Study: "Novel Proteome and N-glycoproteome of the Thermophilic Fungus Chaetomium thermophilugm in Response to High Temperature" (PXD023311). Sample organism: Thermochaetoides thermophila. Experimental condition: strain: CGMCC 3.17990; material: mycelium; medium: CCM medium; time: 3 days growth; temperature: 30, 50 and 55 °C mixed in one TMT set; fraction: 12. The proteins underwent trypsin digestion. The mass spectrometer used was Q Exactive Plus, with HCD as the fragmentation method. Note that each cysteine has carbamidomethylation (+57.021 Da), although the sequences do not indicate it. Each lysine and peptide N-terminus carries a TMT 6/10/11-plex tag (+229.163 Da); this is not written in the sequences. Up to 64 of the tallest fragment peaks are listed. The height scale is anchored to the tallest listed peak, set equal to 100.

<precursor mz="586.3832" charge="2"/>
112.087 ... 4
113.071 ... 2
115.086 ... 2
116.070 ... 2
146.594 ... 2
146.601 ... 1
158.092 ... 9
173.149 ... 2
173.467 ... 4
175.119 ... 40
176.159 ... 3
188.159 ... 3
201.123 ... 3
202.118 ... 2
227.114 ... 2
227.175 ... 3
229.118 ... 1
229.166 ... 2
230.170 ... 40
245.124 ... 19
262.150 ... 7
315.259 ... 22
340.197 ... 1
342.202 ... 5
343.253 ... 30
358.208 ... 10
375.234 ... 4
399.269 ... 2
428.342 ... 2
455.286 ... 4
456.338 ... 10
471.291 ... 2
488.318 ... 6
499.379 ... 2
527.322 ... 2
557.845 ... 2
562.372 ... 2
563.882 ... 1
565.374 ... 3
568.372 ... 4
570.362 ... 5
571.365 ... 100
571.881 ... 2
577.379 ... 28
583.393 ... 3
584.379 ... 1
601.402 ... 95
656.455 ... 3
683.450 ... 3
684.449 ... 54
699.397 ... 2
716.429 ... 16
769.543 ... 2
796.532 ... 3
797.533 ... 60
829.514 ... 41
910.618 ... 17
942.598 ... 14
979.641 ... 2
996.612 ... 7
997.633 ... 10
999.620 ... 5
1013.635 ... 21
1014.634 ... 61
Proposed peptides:
* IIDILLSR - 0.99
Molecular formula: C51[13C]4H99N12[15N]O14 | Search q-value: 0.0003 | Protein match: Putative proteasome regulatory protein (CTHT_0008900, G0S065) | Species: Chaetomium thermophilum | Neutral mass: 1170.752 Da | Residues whose order the peaks leave open: none
Fragment matches:
112.087: immonium R-NH3
158.092: y1-NH3
175.119: y1
201.123: int(LS)
227.175: int(IL)
229.118: int(ID)
230.170: intact tag
245.124: y2-NH3
262.150: y2
315.259: a1
342.202: int(IDI)
343.253: b1
358.208: y3-NH3
375.234: y3
428.342: a2
455.286: int(IDIL)
456.338: b2
471.291: y4-NH3
488.318: y4
571.365: b3
577.379: prec-H2O^2
583.393: y5-H2O
584.379: y5-NH3
601.402: y5
656.455: a4
684.449: b4
699.397: y6-NH3
716.429: y6
769.543: a5
797.533: b5
829.514: y7
910.618: b6
979.641: b7-H2O